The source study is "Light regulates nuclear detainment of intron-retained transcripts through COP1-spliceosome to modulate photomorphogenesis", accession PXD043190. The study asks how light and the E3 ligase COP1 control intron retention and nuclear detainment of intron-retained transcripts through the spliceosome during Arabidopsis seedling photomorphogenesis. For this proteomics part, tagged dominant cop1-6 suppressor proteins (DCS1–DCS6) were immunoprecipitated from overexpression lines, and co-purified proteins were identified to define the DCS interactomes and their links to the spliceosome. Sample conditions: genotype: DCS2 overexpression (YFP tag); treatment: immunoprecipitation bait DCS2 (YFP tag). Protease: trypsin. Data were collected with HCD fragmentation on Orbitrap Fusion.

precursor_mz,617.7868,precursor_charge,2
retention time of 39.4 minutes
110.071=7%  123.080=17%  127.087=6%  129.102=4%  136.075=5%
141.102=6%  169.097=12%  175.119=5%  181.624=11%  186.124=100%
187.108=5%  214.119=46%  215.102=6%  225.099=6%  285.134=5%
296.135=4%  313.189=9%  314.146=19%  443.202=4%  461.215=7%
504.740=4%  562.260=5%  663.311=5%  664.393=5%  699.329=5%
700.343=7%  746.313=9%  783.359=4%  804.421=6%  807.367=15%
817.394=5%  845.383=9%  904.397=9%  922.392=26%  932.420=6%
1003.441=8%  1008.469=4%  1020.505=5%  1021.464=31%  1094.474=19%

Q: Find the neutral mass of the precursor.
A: M = (m/z − 1.00728) × 2 = 1233.559 Da.

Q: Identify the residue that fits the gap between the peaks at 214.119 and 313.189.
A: The gap equals 99.070 and corresponds to valine (V), which has a residue mass of 99.068.

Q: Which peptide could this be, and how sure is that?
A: NVVDGSTTFHSA (0.99)

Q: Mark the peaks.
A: {"314.146": "y3", "461.215": "y4", "562.260": "y5", "663.311": "y6", "807.367": "y8", "922.392": "y9", "1021.464": "y10", "214.119": "b2", "313.189": "b3", "296.135": "y3-H2O", "443.202": "y4-H2O", "1003.441": "y10-H2O", "904.397": "b9-NH3", "186.124": "a2", "187.108": "int. VD-CO", "215.102": "int. VD", "225.099": "int. HS", "285.134": "int. FH", "110.071": "immonium H"}

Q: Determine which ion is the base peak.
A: The m/z 186.124 peak is a2, meaning the first 2 residues (NV), charge 1+, minus CO.

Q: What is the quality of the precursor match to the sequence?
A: The expected m/z is 617.7886, making the error -2.9 ppm.

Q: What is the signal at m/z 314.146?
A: The annotation at m/z 314.146 is y3, which stands for the last 3 residues (HSA), charge 1+.